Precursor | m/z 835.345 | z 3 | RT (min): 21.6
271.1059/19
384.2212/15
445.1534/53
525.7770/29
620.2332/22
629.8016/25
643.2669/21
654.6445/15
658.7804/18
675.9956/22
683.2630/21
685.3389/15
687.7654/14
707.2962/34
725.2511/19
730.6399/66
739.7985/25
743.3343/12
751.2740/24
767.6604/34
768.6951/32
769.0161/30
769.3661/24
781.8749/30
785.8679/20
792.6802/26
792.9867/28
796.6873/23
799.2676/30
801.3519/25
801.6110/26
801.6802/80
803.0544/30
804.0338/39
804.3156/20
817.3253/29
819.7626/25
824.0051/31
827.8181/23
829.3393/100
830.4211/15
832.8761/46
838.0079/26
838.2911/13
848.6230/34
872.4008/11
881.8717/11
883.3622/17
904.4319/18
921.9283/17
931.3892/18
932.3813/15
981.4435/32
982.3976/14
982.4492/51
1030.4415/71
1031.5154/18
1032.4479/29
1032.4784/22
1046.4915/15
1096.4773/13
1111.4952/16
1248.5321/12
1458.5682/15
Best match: EGEEPTVYSDEEEPKDES[+79.9663]ARK (prob. 0.45); else EGEEPTVYS[+79.9663]DEEEPKDESARK (prob. 0.15); else another sequence or form (prob. 0.40)
Neutral mass: 2503.013 Da
Fragment matches for the first candidate:
271.1059/19 "none"
384.2212/15 "none"
445.1534/53 "b4+"
525.7770/29 "none"
620.2332/22 "none"
629.8016/25 "none"
643.2669/21 "b6+"
654.6445/15 "none"
658.7804/18 "none"
675.9956/22 "none"
683.2630/21 "none"
685.3389/15 "none"
687.7654/14 "none"
707.2962/34 "none"
725.2511/19 "none"
730.6399/66 "none"
739.7985/25 "none"
743.3343/12 "none"
751.2740/24 "none"
767.6604/34 "none"
768.6951/32 "none"
769.0161/30 "none"
769.3661/24 "none"
781.8749/30 "none"
785.8679/20 "none"
792.6802/26 "none"
792.9867/28 "none"
796.6873/23 "none"
799.2676/30 "none"
801.3519/25 "none"
801.6110/26 "none"
801.6802/80 "none"
803.0544/30 "none"
804.0338/39 "none"
804.3156/20 "none"
817.3253/29 "none"
819.7626/25 "none"
824.0051/31 "none"
827.8181/23 "none"
829.3393/100 "parent-H2O+++"
830.4211/15 "none"
832.8761/46 "y14-H3PO4++"
838.0079/26 "none"
838.2911/13 "none"
848.6230/34 "none"
872.4008/11 "none"
881.8717/11 "y14++"
883.3622/17 "none"
904.4319/18 "none"
921.9283/17 "none"
931.3892/18 "y15++"
932.3813/15 "none"
981.4435/32 "y17-H3PO4++"
982.3976/14 "b17++"
982.4492/51 "none"
1030.4415/71 "y17++"
1031.5154/18 "none"
1032.4479/29 "none"
1032.4784/22 "none"
1046.4915/15 "none"
1096.4773/13 "none"
1111.4952/16 "none"
1248.5321/12 "none"
1458.5682/15 "none"

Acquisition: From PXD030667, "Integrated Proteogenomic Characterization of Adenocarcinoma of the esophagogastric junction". Source organism: Homo sapiens. Protein digestion was performed with trypsin. Note that the instrument was autoflex.